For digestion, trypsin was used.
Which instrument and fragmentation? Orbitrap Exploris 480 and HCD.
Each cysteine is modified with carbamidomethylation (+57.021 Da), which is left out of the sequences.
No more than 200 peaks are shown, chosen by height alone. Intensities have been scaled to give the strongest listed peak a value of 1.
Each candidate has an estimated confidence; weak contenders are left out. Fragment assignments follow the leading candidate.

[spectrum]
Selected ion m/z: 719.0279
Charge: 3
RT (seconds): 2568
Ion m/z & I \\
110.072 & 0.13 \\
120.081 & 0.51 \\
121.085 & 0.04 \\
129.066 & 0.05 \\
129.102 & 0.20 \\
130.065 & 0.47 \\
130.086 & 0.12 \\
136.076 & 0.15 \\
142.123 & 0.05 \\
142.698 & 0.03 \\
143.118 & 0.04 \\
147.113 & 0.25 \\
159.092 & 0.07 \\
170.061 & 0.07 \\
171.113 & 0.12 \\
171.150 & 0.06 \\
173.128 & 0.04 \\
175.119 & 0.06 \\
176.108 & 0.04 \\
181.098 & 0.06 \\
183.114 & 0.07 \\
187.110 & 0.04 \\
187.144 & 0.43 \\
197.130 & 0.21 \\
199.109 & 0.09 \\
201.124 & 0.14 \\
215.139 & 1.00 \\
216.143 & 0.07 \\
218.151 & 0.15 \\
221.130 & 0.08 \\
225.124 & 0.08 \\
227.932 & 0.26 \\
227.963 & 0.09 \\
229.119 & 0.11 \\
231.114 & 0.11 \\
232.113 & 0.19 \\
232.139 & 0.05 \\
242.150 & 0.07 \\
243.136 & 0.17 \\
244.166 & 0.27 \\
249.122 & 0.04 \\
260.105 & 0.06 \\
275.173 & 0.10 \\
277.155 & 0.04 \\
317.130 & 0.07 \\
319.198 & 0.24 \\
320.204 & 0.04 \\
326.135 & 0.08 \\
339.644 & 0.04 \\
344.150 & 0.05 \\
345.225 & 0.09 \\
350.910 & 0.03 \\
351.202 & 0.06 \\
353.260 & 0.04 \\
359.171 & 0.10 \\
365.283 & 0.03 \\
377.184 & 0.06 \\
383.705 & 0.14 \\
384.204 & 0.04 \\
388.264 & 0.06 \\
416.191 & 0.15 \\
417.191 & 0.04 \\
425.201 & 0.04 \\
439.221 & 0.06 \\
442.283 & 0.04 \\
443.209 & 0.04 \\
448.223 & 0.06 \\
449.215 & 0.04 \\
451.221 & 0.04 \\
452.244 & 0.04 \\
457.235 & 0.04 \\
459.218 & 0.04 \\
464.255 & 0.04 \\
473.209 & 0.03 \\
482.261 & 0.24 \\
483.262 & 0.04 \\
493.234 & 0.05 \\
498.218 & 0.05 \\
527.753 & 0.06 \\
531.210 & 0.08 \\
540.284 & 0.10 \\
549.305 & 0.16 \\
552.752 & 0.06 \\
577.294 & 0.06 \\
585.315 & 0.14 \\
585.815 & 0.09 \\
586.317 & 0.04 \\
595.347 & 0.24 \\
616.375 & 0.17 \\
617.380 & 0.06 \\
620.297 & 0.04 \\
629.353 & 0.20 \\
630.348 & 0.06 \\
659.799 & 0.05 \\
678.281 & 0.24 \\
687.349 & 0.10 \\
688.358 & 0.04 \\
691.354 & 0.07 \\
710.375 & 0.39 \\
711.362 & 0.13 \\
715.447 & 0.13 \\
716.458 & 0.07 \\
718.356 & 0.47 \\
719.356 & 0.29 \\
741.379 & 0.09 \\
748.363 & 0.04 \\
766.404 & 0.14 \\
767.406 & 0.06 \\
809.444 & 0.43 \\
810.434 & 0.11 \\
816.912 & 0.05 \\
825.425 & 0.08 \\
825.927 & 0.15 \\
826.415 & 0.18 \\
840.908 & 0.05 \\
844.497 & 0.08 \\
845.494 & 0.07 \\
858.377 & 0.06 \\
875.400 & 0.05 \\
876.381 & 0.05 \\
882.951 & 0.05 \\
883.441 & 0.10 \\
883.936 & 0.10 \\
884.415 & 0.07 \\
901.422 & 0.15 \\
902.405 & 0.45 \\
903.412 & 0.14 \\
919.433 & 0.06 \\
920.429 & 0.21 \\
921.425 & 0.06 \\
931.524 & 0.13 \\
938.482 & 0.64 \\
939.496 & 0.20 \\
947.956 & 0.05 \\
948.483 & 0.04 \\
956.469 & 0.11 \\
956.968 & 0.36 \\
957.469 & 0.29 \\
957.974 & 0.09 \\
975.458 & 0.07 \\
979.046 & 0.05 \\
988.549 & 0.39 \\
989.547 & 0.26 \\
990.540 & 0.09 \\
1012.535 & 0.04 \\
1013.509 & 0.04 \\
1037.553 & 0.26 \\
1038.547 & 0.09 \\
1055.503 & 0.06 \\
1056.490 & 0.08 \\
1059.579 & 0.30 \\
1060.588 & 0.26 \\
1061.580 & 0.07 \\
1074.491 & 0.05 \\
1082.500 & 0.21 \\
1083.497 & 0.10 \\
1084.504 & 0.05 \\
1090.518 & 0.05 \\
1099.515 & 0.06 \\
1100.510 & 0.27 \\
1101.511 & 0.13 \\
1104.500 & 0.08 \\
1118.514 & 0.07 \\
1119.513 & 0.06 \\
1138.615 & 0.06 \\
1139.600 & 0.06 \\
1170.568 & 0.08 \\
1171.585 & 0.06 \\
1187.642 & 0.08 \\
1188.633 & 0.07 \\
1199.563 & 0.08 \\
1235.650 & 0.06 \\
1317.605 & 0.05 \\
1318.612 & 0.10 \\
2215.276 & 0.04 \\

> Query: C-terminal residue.
It is lysine (K).

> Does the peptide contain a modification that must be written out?
Yes, list deamidation on N8.

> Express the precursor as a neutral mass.
Take the m/z, subtract 1.00728, multiply what remains by 3, and you get 2154.062 Da.

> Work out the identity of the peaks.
{"147.113": "y1 +K", "218.151": "y2 +A", "319.198": "y3 +T", "482.261": "y4 +Y", "595.347": "y5 +L", "710.375": "y6 +D", "809.444": "y7 +V", "938.482": "y8 +E", "1037.553": "y9 +V", "1138.615": "y10 +T", "1235.650": "y11 +P", "825.927": "y15 2+", "883.441": "y16 2+ +D", "956.968": "y17 2+ +F", "1013.509": "y18 2+ +I", "243.136": "b2 +EI", "748.363": "b6", "920.429": "b8 +GN(deam)", "1118.514": "b10 +PT", "129.102": "y1-H2O", "130.086": "y1-NH3", "201.124": "y2-NH3", "464.255": "y4-H2O", "816.912": "y15-H2O 2+", "947.956": "y17-H2O 2+", "225.124": "b2-H2O", "902.405": "b8-H2O", "1100.510": "b10-H2O", "1199.563": "b11-H2O", "215.139": "a2", "1090.518": "a10", "171.113": "internal-PT-CO", "181.098": "internal-PT-H2O", "199.109": "internal-PT", "229.119": "internal-VE", "277.155": "internal-LY", "359.171": "internal-DSR", "416.191": "internal-DSRG", "493.234": "internal-DLYT", "120.081": "imm. F", "136.076": "imm. Y", "121.085": "imm. F isotope", "216.143": "a2 isotope", "320.204": "y3 isotope", "417.191": "internal-DSRG isotope", "483.262": "y4 isotope", "883.936": "y16 2+ isotope", "903.412": "b8-H2O isotope", "921.425": "b8 isotope", "957.469": "y17 2+ isotope", "957.974": "y17 2+ 2nd isotope", "1101.511": "b10-H2O isotope", "1119.513": "b10 isotope"}

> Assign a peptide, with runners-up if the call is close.
EIFDSRGN(deam)PTVEVDLYTAK
Probability: 85%

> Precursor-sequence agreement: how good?
Compared with the calculated m/z (719.0233), the error amounts to +6.4 ppm.